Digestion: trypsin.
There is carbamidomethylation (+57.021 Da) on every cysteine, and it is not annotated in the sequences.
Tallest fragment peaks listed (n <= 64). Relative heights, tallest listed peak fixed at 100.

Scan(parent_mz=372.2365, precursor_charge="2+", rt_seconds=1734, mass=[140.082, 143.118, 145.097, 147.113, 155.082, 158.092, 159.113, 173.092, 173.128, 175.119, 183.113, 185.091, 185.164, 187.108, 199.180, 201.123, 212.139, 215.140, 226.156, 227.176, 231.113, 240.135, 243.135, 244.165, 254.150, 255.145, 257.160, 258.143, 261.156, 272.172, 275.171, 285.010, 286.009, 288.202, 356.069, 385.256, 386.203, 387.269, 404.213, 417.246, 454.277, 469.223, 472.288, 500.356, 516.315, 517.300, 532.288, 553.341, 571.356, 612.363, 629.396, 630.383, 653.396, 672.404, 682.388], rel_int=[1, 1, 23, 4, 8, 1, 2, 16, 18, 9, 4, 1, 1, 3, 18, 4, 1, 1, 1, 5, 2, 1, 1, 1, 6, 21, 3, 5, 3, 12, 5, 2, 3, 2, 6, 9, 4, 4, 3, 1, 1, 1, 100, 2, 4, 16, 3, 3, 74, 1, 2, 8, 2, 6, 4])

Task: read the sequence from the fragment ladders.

Precursor m/z 372.2365, charge 2+, neutral mass 742.458 Da.

y fragments, read from the C-terminus, starting with one water and one proton (19.018):
y1 147.113: +128.095 = K
y? 275.171: +128.058 = tentatively Q, or A + G, order unknown
y? 404.213: +129.042 = E
y? 517.300: +113.087 = L/I
y? 630.383: +113.083 = L/I
How far from the last y ion to MH+? 113.08 = L/I

So far the sequence reads LLLE[128.058 Da]K, with masses in place of the unread parts. I and L are not distinguished.

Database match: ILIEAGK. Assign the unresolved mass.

Gap 128.058 -> AG (128.059)
Total: 742.459 Da calculated, 742.458 Da from the precursor.

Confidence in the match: high
Peak assignments:
y1	147.11
y2-NH3	187.11
a2	199.18
b2	227.18
y3-H2O	257.16
y3-NH3	258.14
y3	275.17
y4-H2O	386.20
y4	404.21
y5	517.30
y6	630.38